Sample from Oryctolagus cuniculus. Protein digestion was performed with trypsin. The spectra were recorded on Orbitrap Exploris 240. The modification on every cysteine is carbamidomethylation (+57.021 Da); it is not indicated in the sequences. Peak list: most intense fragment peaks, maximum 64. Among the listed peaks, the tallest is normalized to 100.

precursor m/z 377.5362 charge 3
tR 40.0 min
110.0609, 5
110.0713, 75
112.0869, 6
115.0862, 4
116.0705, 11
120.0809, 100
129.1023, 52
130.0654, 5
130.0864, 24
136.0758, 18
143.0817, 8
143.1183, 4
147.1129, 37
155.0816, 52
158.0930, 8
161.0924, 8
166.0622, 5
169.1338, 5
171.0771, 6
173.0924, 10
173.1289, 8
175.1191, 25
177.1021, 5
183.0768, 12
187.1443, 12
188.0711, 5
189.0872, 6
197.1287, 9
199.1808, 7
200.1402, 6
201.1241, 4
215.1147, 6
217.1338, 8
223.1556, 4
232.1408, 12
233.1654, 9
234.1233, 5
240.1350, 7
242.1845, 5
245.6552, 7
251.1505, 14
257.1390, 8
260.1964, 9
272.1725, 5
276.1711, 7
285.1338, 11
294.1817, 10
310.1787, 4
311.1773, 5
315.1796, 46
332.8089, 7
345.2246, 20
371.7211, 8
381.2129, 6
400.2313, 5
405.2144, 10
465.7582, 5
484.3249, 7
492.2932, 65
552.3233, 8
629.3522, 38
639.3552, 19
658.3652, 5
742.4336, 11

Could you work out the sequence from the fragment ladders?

The precursor is at m/z 377.5362, its charge is 3+, and its neutral mass is 1129.587 Da.

y fragments, read from the C-terminus, starting with one water and one proton (19.018):
y1 175.1191: +156.1013 = R
y2 232.1408: +57.0217 = G
y3 345.2246: +113.0838 = L/I
y4 492.2932: +147.0686 = F
y5 629.3522: +137.0590 = H
y6 742.4336: +113.0814 = L/I
Mass difference, last y ion to MH+: 388.16 = an unassigned stretch

The steps fix (388.16 Da)LHFLGR, where a mass stands for residues that they leave open. Leu and Ile weigh the same, so both are written L.

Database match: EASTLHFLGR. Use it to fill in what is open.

388.16 = EAST (calculated 388.159)
Its calculated mass is 1129.588 Da, and the precursor gives 1129.587.

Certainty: almost certain
Marked peaks: imm(F) 120.0809, imm(H) 110.0713, y4 492.2932, y5(2+) 315.1796, y5 629.3522, y1 175.1191, y3 345.2246, LH internal 251.1505, y2 232.1408, b2-18 183.0768, HF internal 285.1338, y6 742.4336, a2 173.0924, HF-28 internal 257.1390, ST-28 internal 161.0924, y1-17 158.0930, y6(2+) 371.7211, ST-18 internal 171.0771, imm(R-17) 112.0869, y2-17 215.1147, ST internal 189.0872, y8(2+) 465.7582, LH-28 internal 223.1556